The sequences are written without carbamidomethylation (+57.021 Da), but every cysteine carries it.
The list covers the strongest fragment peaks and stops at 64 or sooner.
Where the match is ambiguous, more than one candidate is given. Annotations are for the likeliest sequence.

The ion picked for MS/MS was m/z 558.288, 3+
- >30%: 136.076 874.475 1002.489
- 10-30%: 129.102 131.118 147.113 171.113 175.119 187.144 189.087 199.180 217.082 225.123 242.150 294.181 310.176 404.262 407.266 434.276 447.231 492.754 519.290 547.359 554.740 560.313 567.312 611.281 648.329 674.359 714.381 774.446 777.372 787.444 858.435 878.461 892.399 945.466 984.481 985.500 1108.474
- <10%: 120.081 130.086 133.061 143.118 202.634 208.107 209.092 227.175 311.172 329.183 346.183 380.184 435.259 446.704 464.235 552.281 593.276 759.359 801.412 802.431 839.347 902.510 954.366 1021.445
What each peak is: 175.119 y1 +R, 404.262 y3 +TK, 202.634 y3++, 519.290 y4 +D, 648.329 y5 +E, 777.372 y6 +E, 892.399 y7 +D, 446.704 y7++, 1021.445 y8 +E, 1108.474 y9 +S, 554.740 y9++, 611.281 y10++ +L, 759.359 y6-H2O, 380.184 y6-H2O++, 208.107 b2-H2O, 209.092 b2-NH3, 434.276 b4-H2O, 435.259 b4-NH3, 547.359 b5-H2O, 878.461 b8-H2O, 552.281 parent-H2O+++
Assignment: QPLLLSEDEEDTKR [highly likely]
Elemental formula: C70H117N19O28
Monoisotopic mass: 1671.8315 Da
Protein match: Eukaryotic translation initiation factor 3 subunit C (Eif3c, Q8R1B4)
Organism: Mus musculus

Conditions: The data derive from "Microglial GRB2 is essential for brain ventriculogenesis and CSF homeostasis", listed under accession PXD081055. The sample was obtained from Mus musculus. Sample conditions: material: whole brain; genotype: wild type (Grb2 fl/fl control). Digested with trypsin. The instrument was Q Exactive Plus, and the fragmentation method was HCD.